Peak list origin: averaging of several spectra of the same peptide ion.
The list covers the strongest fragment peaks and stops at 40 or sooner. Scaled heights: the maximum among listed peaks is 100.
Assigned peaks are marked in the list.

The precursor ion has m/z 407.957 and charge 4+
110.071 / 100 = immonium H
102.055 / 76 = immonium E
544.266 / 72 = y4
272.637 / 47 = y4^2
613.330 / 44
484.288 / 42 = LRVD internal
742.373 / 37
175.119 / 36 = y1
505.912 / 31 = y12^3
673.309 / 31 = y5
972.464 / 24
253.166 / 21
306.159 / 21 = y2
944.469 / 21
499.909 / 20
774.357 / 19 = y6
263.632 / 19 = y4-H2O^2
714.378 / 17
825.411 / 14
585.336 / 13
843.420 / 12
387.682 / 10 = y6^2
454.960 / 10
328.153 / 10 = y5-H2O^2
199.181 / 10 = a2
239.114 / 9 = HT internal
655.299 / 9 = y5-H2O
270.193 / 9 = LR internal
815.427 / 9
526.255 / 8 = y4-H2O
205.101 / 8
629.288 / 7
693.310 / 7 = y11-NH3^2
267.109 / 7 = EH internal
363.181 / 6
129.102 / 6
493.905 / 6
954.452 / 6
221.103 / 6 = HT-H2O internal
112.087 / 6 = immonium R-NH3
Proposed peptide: ILRVDEETEHTMR
Est. probability: 0.99
Theoretical neutral mass: 1627.7988 Da
Backbone bonds with an ion: 6 of 12
From protein: Collagen alpha-1(XII) chain (Col12a1, Q60847)
Species: Mus musculus
Residues whose order the peaks leave open: L2-E7, H10-T11

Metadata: Source species: Mus musculus. Fragmentation = HCD.